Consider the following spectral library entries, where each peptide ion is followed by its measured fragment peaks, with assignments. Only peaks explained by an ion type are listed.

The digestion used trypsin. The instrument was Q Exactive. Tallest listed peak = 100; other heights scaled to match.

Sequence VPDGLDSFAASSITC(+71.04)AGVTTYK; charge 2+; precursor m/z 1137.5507
120.0812 (8) immonium F
129.1025 (18) y1-18
130.0864 (9) y1-17
136.0761 (13) immonium Y
147.1130 (22) y1
169.1336 (24) a2
185.0931 (8) int(PD-28)
197.1287 (20) b2
213.0871 (27) int(PD)
258.1459 (6) int(GVT)
270.1086 (35) int(PDG)
286.1386 (7) int(DGL)
292.1661 (6) y2-18
303.1128 (7) int(C(+71.04)AG)
310.1764 (33) y2
312.1547 (17) b3
341.1850 (8) a4
350.1350 (6) int(DSF)
369.1775 (25) b4
383.1934 (45) int(PDGL)
411.2260 (30) y3
421.1744 (5) int(DSFA)
454.2683 (41) a5
482.2642 (18) b5
498.2203 (100) int(PDGLD)
512.2725 (68) y4
579.2768 (6) b6-18
585.2510 (18) int(PDGLDS)
597.2874 (44) b6
611.3432 (13) y5
656.3223 (6) a7
666.3077 (11) b7-18
668.3638 (48) y6
684.3173 (14) b7
739.3989 (31) y7
813.3801 (9) b8-18
831.3915 (14) b8
884.4229 (7) b9-18
902.4276 (19) b9
913.4474 (35) y8
973.4668 (14) b10
1014.4947 (58) y9
1042.4856 (7) b11-18
1060.5013 (5) b11
1079.0142 (6) y21-18^2
1088.0281 (17) y21^2
1127.5798 (21) y10
1214.6082 (34) y11
1242.5985 (7) b13-18
1260.6080 (5) b13
1283.6349 (8) y12-18
1301.6439 (61) y12
1343.6494 (6) b14-18
1372.6798 (58) y13
1443.7181 (62) y14
1590.7938 (22) y15
1677.8162 (22) y16
1792.8562 (18) y17
Conf.: confident